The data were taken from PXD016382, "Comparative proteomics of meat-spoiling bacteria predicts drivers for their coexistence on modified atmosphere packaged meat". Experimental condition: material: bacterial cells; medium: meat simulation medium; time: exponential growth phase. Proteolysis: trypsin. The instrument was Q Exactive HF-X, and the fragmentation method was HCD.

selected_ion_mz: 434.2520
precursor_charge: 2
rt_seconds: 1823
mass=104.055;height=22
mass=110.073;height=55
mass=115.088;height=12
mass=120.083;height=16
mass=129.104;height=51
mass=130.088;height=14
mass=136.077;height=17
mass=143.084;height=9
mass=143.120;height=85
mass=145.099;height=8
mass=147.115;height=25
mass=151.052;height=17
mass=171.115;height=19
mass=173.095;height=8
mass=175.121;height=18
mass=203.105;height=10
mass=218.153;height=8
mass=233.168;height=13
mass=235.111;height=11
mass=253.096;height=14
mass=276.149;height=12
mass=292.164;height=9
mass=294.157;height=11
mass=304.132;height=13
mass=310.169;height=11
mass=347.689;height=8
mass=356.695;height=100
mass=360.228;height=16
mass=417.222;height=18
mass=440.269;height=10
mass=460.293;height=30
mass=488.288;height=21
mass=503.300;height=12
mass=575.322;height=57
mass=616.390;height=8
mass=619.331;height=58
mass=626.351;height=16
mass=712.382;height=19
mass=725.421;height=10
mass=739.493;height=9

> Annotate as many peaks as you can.
110.073 → immonium H
115.088 → a2
129.104 → y1-H2O
130.088 → y1-NH3
143.084 → b2
147.115 → y1
440.269 → y4
626.351 → y5
725.421 → y6

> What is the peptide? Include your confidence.
AAVWHGVK (secure, 99%)

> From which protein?
2,3-butanediol dehydrogenase (KII88_05910, A0AB35G017, Leuconostoc gelidum), residues 3 to 10 (shared; other genes: 1).

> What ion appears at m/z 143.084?
The peak at m/z 143.084 is the ion b2, which here means the first 2 residues (AA), charge 1+.